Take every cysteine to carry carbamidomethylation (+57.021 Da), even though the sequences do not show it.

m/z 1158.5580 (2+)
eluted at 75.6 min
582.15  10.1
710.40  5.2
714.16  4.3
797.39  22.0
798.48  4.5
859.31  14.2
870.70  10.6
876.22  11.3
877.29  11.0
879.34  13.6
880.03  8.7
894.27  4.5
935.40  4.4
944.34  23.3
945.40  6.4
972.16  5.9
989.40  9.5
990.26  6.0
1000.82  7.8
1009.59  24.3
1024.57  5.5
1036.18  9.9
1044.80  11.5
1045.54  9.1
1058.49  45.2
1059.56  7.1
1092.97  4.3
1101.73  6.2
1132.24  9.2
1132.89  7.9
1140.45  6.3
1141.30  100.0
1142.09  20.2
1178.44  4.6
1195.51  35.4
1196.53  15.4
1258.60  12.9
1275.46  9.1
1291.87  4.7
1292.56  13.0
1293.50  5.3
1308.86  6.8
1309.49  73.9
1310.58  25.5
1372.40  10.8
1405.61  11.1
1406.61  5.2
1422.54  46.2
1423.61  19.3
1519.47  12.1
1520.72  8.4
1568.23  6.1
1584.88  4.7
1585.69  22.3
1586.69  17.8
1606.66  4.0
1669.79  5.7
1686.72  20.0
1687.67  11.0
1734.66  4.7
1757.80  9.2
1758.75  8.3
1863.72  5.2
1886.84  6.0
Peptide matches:
#1 NLAMEATYINHNFSQQCLR[Label:13C(6)] (near certain)
Mods: a heavy SILAC label on R19
Elemental formula: C92[13C]6H152N30O31S2
Monoisotopic mass: 2315.0882 Da
Mass error: +5.7 ppm
Intensity explained: 68%
Cleavages seen: 15 of 18
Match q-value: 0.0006
Protein's organism: Mus musculus
Matched peaks: y4+ 582.15, y5+ 710.40, y6+ 797.39, y7+ 944.34, y8+ 1058.49, y9+ 1195.51, y10+ 1309.49, y11+ 1422.54, y12+ 1585.69, y13+ 1686.72, y14+ 1757.80, y14++ 879.34, y15+ 1886.84, y16++ 1009.59, y17++ 1044.80, y18++ 1101.73, b8+ 894.27, b11+ 1258.60, b12+ 1372.40, b13+ 1519.47, b14+ 1606.66, b15+ 1734.66, y9-NH3+ 1178.44, y10-NH3+ 1292.56, y11-NH3+ 1405.61, y13-NH3+ 1669.79, b7-NH3+ 714.16, b8-H2O+ 876.22, b9-H2O+ 989.40, y6+ M+1 798.48, y7+ M+1 945.40, y8+ M+1 1059.56, y9+ M+1 1196.53, y10-NH3+ M+1 1293.50, y10+ M+1 1310.58, y11-NH3+ M+1 1406.61, y11+ M+1 1423.61, y12+ M+1 1586.69, y13+ M+1 1687.67, y14+ M+1 1758.75

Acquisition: Sampled organism(s): Mus musculus. The sample: strain: TtT/GF; material: cultured cells; silac mix: vehicle (light) and SB431542 TGFβ receptor I inhibitor (heavy); fraction: fraction 13. Protein cleavage by trypsin. Spectra from LTQ Orbitrap. Fragment tolerance: 0.5 m/z.